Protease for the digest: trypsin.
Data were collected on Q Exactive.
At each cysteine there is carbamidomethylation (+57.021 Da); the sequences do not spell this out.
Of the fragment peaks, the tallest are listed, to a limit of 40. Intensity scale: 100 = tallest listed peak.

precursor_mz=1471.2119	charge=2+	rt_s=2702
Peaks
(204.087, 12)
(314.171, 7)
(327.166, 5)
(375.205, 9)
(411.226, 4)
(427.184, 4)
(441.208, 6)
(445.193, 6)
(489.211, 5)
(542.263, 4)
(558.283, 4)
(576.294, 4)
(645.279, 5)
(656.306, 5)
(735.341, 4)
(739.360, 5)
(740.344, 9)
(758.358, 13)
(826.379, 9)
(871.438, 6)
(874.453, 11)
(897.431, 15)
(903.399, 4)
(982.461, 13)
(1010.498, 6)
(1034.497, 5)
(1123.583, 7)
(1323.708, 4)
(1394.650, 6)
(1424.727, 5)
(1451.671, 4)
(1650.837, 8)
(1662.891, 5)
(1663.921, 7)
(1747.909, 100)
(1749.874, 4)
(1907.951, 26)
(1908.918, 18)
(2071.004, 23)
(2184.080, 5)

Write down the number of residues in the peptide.
26 residues.

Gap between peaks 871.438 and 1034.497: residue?
The separation is 163.059, consistent with tyrosine (Y) at residue mass 163.063.

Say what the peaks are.
y5	576.294
y6	739.360
y7	826.379
y8	897.431
y9	1010.498
y10	1123.583
y12	1323.708
y15	1650.837
y16	1747.909
y16^2	874.453
y17	1907.951
y18	2071.004
y19	2184.080
b3	314.171
b7	758.358
b8	871.438
b9	1034.497
b7-H2O	740.344
int LSDE	445.193

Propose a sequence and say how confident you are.
EAILSDEIYCPPETTVLLASYAMQAR
ID confidence: 0.90

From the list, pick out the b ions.
b3, b7, b8 and b9.

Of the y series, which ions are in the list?
y5, y6, y7, y8, y9, y10, y12, y15, y16, y17, y18 and y19.

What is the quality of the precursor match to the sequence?
Calculated m/z: 1471.2197; error: -5.3 ppm.

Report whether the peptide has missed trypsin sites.
No.